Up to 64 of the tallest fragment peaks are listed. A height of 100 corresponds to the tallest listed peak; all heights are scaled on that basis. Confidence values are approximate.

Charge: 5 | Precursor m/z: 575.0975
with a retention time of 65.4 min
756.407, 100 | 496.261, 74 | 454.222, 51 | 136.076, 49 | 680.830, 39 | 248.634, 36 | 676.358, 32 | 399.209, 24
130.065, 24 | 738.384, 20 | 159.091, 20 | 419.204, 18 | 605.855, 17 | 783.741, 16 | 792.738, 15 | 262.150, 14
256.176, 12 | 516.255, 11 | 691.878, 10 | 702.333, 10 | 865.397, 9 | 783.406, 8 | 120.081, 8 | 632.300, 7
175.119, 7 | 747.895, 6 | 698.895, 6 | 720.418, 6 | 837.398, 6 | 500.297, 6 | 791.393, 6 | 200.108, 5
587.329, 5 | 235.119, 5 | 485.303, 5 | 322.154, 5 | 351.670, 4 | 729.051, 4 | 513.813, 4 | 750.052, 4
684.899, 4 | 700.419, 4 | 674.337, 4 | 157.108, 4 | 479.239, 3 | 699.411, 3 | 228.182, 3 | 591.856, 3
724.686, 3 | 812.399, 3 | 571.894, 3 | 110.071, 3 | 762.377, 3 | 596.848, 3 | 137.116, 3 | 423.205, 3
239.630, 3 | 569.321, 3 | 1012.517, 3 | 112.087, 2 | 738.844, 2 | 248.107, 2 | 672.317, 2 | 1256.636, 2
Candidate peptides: {"RVPFSLLRGPSWDPFRDWYPHSR": 0.99}
Modifications: none; Formula: C135H191N39O32; Calculated mass: 2870.4517 Da; From protein: Heat shock protein beta-1 (HSPB1, P04792); Protein positions: 5-27; Measured neutral mass: 2870.451 Da; Order not shown by the fragments: R1-V2, P3-F4, L7-R8, P10-S11, F15-D17
Fragment matches:
110.071	Imm-H
112.087	Imm-R-NH3
120.081	b2-NH3²⁺
136.076	Imm-Y
157.108	y1-H2O
159.091	Imm-W
175.119	y1
200.108	y3²⁺
228.182	a2
235.119	int PH
239.630	y4-H2O²⁺
248.634	y4²⁺
256.176	b2
262.150	y2
399.209	y3
419.204	int FRD
423.205	y6²⁺
454.222	y10³⁺
479.239	y4-NH3
485.303	b8²⁺
496.261	y4
500.297	b4
513.813	b9²⁺
516.255	int DPFR
569.321	b5-H2O
587.329	b5
596.848	b11-H2O²⁺
605.855	b11²⁺
632.300	y9²⁺
672.317	y10-NH3²⁺
676.358	b17³⁺
680.830	y10²⁺
698.895	b12²⁺
700.419	b6
702.333	int PFRDW
724.686	y17³⁺
738.384	b18³⁺
747.895	b13-NH3²⁺
756.407	b13²⁺
762.377	y18³⁺
791.393	y19³⁺
792.738	b19³⁺
865.397	int PFRDWY

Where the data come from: Derived from Homo sapiens. Digest: trypsin. Acquired with HCD fragmentation.